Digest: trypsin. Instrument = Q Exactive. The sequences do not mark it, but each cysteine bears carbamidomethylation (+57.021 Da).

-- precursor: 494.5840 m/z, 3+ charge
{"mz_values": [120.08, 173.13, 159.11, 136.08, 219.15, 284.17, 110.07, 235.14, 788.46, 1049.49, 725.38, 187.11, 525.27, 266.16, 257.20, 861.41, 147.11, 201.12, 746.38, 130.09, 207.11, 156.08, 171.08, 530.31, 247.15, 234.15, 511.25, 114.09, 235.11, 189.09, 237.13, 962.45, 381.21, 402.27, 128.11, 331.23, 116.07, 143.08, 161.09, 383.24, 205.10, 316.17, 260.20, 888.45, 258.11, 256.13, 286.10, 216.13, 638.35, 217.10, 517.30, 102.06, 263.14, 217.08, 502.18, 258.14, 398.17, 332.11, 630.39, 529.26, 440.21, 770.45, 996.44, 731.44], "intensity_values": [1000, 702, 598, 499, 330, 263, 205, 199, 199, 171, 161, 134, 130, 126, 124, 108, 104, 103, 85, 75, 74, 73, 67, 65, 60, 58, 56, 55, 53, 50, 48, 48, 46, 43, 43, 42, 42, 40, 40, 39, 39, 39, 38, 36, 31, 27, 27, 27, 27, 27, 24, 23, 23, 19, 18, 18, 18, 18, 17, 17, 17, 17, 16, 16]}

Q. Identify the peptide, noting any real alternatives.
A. VFSVSTDSEFVHK - 99%

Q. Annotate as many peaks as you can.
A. {"E immonium": 102.06, "H immonium": 110.07, "F immonium": 120.08, "y1-NH3": 130.09, "y1": 147.11, "a2": 219.15, "b2": 247.15, "y2-H2O": 266.16, "y2": 284.17, "b3-H2O": 316.17, "internal DSE": 332.11, "y3": 383.24, "y4": 530.31, "y6": 746.38, "y7": 861.41, "y8": 962.45, "y9": 1049.49}
Probably co-isolated: SIGTIDAALK, 2+, precursor 494.79. Ions: b2 201.12, b3 258.14, y2 260.20, y3 331.23, y4 402.27, y5 517.30, y6 630.39, y8 788.46